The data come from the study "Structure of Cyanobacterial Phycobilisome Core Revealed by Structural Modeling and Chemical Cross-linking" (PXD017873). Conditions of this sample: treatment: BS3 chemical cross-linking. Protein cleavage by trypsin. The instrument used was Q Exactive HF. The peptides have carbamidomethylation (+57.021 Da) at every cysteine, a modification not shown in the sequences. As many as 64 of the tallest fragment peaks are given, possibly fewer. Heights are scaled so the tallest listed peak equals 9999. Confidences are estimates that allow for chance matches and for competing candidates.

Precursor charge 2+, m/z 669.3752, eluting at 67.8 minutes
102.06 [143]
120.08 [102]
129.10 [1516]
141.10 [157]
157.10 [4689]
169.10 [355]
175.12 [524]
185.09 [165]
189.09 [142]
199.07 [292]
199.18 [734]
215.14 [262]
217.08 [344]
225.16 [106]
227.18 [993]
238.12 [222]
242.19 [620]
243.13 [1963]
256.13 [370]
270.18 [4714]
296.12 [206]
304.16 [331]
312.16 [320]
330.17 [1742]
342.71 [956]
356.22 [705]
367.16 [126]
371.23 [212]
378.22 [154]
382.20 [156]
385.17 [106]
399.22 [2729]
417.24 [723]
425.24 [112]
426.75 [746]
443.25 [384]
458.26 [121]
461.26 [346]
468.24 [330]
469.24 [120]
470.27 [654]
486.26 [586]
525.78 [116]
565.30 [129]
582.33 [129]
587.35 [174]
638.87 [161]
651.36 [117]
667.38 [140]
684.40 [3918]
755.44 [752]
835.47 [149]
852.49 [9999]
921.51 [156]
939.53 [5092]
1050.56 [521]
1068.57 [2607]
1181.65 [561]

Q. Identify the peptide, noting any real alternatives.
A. {"(carb)-LLESPAPGIIER": 0.90}

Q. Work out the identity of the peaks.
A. 102.06 is immonium E | 129.10 is a_1 | 141.10 is internal PA-CO | 157.10 is b_1 | 169.10 is internal PA | 175.12 is y_1 | 185.09 is internal SP | 189.09 is internal ES-CO | 199.07 is internal ES-H2O | 199.18 is internal II-CO | 215.14 is internal LE-CO | 217.08 is internal ES | 227.18 is internal II | 238.12 is internal SPA-H2O | 242.19 is a_2 | 243.13 is internal LE | 256.13 is internal SPA | 270.18 is b_2 | 304.16 is y_2 | 312.16 is internal LES-H2O | 330.17 is internal LES | 342.71 is y_6(2+) | 356.22 is internal IIE | 371.23 is a_3 | 378.22 is y_7(2+) | 385.17 is internal ESPA | 399.22 is b_3 | 417.24 is y_3 | 426.75 is y_8(2+) | 458.26 is a_4 | 461.26 is y_9-H2O(2+) | 468.24 is b_4-H2O | 470.27 is y_9(2+) | 486.26 is b_4 | 525.78 is y_10-H2O(2+) | 565.30 is b_5-H2O | 582.33 is y_11-H2O(2+) | 587.35 is y_5 | 667.38 is y_6-NH3 | 684.40 is y_6 | 755.44 is y_7 | 835.47 is y_8-NH3 | 852.49 is y_8 | 939.53 is y_9 | 1050.56 is y_10-H2O | 1068.57 is y_10 | 1181.65 is y_11

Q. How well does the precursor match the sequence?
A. By calculation the m/z is 669.3748, which means an error of +0.6 ppm.

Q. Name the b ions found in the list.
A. b1, b2, b3 and b4.